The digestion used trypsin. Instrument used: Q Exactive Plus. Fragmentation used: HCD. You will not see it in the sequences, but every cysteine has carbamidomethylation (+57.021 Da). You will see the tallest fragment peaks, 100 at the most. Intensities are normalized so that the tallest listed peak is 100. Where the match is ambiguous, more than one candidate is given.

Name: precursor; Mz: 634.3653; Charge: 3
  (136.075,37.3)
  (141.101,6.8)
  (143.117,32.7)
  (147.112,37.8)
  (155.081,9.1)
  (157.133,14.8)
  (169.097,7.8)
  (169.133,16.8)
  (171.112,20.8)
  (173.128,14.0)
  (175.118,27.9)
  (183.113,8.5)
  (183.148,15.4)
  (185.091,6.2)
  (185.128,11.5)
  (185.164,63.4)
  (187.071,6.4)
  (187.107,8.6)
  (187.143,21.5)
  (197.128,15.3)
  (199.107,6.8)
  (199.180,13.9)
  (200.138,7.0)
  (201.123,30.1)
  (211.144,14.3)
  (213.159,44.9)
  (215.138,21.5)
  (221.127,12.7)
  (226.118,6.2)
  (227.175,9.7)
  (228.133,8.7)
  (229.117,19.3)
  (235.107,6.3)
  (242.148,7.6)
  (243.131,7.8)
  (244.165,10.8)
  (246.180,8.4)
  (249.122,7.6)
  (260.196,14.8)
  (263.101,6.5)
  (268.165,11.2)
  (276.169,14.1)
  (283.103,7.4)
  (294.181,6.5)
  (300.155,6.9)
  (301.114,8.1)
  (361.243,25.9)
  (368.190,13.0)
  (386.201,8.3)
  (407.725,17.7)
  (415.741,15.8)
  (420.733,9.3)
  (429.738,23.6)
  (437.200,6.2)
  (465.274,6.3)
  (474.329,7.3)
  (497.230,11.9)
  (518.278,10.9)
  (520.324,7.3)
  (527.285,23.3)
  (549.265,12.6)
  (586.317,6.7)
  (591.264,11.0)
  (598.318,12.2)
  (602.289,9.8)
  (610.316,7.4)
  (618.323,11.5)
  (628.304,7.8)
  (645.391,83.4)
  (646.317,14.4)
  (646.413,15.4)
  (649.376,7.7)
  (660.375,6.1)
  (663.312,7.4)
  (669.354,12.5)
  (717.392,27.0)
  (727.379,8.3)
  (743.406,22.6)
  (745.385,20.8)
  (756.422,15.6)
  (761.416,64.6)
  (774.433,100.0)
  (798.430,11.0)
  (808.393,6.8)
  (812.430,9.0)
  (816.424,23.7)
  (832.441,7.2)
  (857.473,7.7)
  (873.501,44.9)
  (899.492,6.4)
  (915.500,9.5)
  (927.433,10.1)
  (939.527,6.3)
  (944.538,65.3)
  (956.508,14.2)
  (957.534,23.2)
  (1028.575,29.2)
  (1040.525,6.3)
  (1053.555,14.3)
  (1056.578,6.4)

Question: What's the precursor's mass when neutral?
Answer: 1900.074 Da, found by subtracting 1.00728 from the m/z and multiplying the difference by 3.

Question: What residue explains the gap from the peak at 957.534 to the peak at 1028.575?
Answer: Peak-to-peak difference 71.041; matches alanine (A), residue mass 71.037.

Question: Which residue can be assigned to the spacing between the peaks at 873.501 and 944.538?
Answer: Here the gap is 71.037, a match for alanine (A) with its residue mass of 71.037.

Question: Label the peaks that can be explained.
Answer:
147.112 y1
260.196 y2
361.243 y3
474.329 y4
645.391 y6
774.433 y7
873.501 y8
944.538 y9
213.159 b2
660.375 b6
761.416 b7
429.738 b8(2+)
957.534 b9
1028.575 b10
756.422 y7-H2O
743.406 b7-H2O
420.733 b8-H2O(2+)
939.527 b9-H2O
812.430 b16-H2O(2+)
185.164 a2
143.117 int VA-CO
169.133 int PV-CO
171.112 int VA
187.071 int EG
187.143 int LT-CO
197.128 int PV
199.107 int TP
200.138 int NL-CO
201.123 int VE-CO
215.138 int LT
228.133 int NL
229.117 int VE
268.165 int PVA
276.169 int FK
283.103 int EGN-H2O
300.155 int AVE
301.114 int EGN
386.201 int GNLT

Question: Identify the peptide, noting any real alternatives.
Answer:
  IVFKGDTPVAVEGNLTIK (prob. 0.99)

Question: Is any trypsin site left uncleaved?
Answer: The peptide has 1, after K4.

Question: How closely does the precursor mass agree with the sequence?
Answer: Theoretical m/z = 634.3629, thus error = +3.7 ppm.